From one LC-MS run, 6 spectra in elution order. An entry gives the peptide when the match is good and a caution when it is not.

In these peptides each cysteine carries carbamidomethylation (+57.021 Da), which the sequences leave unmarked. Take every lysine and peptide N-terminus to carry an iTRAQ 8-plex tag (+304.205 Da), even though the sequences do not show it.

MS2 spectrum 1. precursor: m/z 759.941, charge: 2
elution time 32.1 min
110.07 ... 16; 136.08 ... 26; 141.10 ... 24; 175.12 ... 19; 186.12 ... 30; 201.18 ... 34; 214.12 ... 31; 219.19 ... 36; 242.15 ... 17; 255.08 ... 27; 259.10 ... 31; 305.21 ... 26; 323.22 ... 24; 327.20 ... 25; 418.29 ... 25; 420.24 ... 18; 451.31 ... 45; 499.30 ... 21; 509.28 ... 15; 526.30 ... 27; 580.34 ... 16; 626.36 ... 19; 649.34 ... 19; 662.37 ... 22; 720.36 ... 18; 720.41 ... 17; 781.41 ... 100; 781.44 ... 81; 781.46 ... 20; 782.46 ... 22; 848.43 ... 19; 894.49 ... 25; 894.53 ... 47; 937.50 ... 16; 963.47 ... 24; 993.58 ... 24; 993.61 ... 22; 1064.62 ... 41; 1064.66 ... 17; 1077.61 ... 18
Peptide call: unidentified

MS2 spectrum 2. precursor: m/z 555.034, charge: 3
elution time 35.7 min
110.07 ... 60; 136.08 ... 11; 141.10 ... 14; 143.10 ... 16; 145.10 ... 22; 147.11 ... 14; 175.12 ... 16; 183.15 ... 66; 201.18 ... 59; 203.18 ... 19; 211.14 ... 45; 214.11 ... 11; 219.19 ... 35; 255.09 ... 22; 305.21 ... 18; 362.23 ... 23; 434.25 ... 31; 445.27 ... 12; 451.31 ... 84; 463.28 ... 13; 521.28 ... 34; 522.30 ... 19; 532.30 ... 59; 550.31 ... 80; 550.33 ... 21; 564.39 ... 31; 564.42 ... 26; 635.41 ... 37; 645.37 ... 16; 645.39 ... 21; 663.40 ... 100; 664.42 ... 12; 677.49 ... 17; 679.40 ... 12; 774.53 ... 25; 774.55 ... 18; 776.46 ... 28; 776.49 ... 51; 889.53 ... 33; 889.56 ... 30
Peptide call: GTSLILPLIK
Match probability: 99%
Mods: only the fixed ones | Elemental formula: C64[13C]14H139N17[15N]2O19
Assignments:
  183.15 int(LP-CO)
  211.14 int(LP)
  305.21 whole tag
  362.23 b1+
  445.27 b2-H2O+
  451.31 y1+
  463.28 b2+
  532.30 b3-H2O+
  550.31 b3+
  564.39 y2+
  635.41 a4+
  645.39 b4-H2O+
  663.40 b4+
  677.49 y3+
  774.53 y4+
  776.49 b5+
  889.56 b6+

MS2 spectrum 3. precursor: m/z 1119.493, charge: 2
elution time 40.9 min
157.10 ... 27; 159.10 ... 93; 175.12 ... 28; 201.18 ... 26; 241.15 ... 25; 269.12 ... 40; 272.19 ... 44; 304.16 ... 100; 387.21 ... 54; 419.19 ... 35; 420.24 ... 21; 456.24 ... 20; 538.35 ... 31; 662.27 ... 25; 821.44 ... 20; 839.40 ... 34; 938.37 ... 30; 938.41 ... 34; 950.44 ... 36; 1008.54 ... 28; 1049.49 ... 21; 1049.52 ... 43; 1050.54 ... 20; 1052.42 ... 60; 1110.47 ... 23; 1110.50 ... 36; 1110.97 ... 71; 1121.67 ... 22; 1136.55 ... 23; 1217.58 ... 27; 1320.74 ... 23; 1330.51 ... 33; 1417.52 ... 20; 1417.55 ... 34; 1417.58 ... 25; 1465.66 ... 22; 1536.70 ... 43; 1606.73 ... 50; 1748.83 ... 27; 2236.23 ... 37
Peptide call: no reliable match

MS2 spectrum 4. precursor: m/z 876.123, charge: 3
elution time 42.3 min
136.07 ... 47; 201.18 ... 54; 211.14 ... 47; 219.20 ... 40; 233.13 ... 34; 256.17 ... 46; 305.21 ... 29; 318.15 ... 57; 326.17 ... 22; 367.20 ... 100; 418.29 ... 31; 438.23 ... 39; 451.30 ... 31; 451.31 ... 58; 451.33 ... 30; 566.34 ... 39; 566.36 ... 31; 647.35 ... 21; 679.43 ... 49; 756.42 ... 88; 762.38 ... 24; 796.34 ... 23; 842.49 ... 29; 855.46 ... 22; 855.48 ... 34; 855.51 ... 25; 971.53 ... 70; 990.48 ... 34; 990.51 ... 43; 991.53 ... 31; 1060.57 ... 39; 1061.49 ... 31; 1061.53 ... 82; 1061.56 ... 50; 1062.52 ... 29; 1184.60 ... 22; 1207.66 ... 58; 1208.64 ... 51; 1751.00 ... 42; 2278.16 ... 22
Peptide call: no confident match

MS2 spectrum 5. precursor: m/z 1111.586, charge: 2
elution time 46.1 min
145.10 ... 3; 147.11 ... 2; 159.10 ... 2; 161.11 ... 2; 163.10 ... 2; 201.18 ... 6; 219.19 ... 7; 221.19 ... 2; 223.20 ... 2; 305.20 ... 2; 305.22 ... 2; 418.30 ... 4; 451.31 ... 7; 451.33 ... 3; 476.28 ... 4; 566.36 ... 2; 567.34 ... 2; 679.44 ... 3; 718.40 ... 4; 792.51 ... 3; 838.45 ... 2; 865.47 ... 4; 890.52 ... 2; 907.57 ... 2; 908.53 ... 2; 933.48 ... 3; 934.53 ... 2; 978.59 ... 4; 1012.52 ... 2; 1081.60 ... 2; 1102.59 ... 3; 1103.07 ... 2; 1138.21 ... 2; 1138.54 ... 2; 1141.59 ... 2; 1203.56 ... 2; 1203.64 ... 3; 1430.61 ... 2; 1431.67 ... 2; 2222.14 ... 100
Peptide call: unassigned

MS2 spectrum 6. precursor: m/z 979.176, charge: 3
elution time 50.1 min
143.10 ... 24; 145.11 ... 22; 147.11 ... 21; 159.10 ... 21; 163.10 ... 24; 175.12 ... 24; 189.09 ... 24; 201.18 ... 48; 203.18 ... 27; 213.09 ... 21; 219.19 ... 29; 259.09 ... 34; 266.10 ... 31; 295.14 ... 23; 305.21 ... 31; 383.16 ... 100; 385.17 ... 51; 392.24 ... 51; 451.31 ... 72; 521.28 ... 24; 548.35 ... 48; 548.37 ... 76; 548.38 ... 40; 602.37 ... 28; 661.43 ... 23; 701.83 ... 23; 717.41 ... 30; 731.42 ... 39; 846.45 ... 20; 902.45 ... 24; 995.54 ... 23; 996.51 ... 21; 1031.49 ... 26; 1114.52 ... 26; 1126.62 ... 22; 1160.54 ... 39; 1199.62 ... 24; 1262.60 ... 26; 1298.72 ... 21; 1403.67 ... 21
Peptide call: no reliable match

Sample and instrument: Sample origin: Arachis hypogaea. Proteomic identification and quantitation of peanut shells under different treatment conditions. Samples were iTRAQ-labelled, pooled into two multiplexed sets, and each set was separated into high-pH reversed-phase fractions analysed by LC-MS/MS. Sample details: run type: fraction series; material: shell; extract: high-pH reversed-phase peptide fraction; itraq channels: mixed treatment conditions. Digestion: trypsin. Acquisition instrument: TripleTOF 5600.